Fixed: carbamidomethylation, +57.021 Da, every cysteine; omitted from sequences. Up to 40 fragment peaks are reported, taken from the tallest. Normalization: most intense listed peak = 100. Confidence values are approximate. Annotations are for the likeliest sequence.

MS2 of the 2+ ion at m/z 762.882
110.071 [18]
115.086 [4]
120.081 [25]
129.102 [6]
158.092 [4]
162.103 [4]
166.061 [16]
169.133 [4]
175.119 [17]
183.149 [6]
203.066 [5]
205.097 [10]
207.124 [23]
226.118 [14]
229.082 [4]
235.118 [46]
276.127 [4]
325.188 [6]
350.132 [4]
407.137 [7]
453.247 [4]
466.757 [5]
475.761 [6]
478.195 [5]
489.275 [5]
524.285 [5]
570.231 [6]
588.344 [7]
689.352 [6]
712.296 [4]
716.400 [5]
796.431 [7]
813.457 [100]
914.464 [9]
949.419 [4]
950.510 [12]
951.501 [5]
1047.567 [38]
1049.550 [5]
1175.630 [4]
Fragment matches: 175.119 (y1) | 489.275 (y4) | 588.344 (y5) | 716.400 (y6) | 813.457 (y7) | 950.510 (y8) | 475.761 (y8²⁺) | 1047.567 (y9) | 524.285 (y9²⁺) | 1175.630 (y11) | 203.066 (b2) | 350.132 (b3) | 478.195 (b5) | 712.296 (b7) | 158.092 (y1-NH3) | 796.431 (y7-NH3) | 466.757 (y8-H2O²⁺) | 205.097 (internal-FG) | 207.124 (internal-PH-CO) | 226.118 (internal-PQ) | 235.118 (internal-PH) | 325.188 (internal-PQV) | 453.247 (internal-PQVQ) | 110.071 (immonium H) | 120.081 (immonium F)
Potential peptides:
1. SDFGAPHPQVQSVR, 0.99
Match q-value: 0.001
Species: Mus musculus
Observed mass: 1523.749 Da
Cleavage: one end was not made by the enzyme

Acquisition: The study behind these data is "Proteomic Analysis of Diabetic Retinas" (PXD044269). This one is from Mus musculus. Digestion enzyme: trypsin. Tandem mass spectra were obtained on LTQ Orbitrap Velos by means of HCD fragmentation.